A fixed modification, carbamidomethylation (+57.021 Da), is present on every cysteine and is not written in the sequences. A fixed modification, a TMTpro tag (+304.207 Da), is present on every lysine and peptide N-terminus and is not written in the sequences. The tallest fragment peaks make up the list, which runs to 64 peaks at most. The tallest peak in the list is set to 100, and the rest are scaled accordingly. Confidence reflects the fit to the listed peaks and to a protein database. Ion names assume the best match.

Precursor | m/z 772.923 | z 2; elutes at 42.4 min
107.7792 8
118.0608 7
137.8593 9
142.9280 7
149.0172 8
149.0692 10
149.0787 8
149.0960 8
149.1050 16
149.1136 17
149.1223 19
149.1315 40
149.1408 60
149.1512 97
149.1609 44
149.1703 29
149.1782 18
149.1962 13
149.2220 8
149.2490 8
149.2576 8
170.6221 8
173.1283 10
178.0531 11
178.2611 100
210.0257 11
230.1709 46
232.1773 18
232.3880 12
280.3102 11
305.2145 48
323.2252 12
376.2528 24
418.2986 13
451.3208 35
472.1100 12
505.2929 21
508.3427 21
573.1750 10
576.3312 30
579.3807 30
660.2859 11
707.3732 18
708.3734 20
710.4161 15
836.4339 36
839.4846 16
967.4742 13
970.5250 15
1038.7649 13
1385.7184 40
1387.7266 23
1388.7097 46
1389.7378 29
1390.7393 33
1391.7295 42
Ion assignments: 305.2145: intact tag; 376.2528: b1; 451.3208: y1; 505.2929: b2; 508.3427: y2; 576.3312: b3; 579.3807: y3; 707.3732: b4; 710.4161: y4
Sequence: AEAMQMAGK
Confidence: 90%
Lower-ranked matches: none found
Molecular formula: C53[13C]14H115N13[15N]4O19S2 | Theoretical neutral mass: 1543.8348 Da | Matched intensity: 19% | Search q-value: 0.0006 | From protein: Dihydroxyacetone phosphate acyltransferase (Gnpat, P98192) | Location: 545-553 | Organism: Mus musculus | Residues the ladder does not order: none

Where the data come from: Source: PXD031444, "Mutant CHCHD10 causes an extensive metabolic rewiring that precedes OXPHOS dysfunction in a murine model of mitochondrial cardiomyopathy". The sample was prepared from Mus musculus. Conditions of this sample: material: heart. enzyme=trypsin. How were the spectra acquired? On Orbitrap Fusion Lumos, using HCD.